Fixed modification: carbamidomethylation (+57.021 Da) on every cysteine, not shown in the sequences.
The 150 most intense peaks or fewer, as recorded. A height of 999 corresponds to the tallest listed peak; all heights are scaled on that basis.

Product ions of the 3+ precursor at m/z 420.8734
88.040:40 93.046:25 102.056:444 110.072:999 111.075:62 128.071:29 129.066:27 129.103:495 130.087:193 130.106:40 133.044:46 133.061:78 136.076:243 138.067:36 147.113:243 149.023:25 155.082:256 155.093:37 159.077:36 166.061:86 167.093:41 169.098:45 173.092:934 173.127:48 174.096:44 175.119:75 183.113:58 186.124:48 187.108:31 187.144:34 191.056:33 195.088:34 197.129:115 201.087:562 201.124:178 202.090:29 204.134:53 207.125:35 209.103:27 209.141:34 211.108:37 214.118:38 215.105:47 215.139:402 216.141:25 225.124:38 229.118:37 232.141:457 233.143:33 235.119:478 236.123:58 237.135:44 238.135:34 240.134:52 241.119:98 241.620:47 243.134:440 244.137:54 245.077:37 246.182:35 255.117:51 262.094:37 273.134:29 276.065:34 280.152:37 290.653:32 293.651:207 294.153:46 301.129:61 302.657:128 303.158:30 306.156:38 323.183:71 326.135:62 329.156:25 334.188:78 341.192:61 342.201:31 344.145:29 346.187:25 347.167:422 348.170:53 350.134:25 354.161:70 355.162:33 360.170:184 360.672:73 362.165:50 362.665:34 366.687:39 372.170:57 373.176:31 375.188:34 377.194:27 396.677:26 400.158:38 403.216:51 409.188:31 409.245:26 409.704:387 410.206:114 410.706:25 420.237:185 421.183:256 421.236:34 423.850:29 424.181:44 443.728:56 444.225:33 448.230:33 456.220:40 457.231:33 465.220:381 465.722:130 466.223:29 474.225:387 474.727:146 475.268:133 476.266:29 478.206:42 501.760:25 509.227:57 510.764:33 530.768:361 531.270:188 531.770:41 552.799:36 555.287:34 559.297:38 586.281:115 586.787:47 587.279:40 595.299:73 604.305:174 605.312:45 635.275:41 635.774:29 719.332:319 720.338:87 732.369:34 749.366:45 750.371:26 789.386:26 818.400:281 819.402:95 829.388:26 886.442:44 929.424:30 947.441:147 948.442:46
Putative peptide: AEIEVDEKN[Deamidated]GR
Assignment confidence: confident, 99%
Chemical formula: C51H85N15O22
Calculated mass: 1259.5994 Da
Share of listed intensity explained: 55%
Bonds covered: 9 of 10
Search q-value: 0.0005
Source protein: DNA gyrase subunit A (gyrA, A0A6L9JT02)
Species: Photorhabdus laumondii
Observed mass: 1259.598 Da
Order not fixed by the main ion series: A1-E2
Peaks accounted for: 175.119 (y1 +R), 232.141 (y2 +G), 347.167 (y3 +N[Deamidated]), 238.135 (y4^2 +K), 604.305 (y5 +E), 302.657 (y5^2), 719.332 (y6 +D), 360.170 (y6^2), 818.400 (y7 +V), 409.704 (y7^2), 947.441 (y8 +E), 474.225 (y8^2), 530.768 (y9^2 +I), 201.087 (b2 +AE), 329.156 (y3-18), 293.651 (y5-18^2), 465.220 (y8-18^2), 173.092 (a2), 187.108 (VD-28 internal), 201.124 (EV-28 internal), 211.108 (EV-18 internal), 215.105 (VD internal), 215.139 (EI-28 internal), 225.124 (EI-18 internal), 229.118 (EV internal), 243.134 (EI internal), 245.077 (DE internal), 326.135 (EVD-18 internal), 342.201 (IEV internal), 344.145 (EVD internal), 355.162 (DEK-18 internal), 373.176 (DEK internal), 457.231 (IEVD internal), 88.040 (D immonium), 102.056 (E immonium), 174.096 (a2+i), 202.090 (b2+i), 216.141 (EI-28 internal+i), 233.143 (y2+i), 244.137 (EI internal+i), 294.153 (y5-18^2+i), 303.158 (y5^2+i), 348.170 (y3+i), 360.672 (y6^2+i), 410.206 (y7^2+i), 410.706 (y7^2+2i), 465.722 (y8-18^2+i), 466.223 (y8-18^2+2i), 474.727 (y8^2+i), 531.270 (y9^2+i), 531.770 (y9^2+2i), 605.312 (y5+i), 720.338 (y6+i), 819.402 (y7+i), 948.442 (y8+i)

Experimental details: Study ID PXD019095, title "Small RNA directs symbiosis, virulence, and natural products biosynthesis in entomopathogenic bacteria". The sample analysed here came from Photorhabdus laumondii. The proteins underwent trypsin digestion. MS instrument: Q Exactive.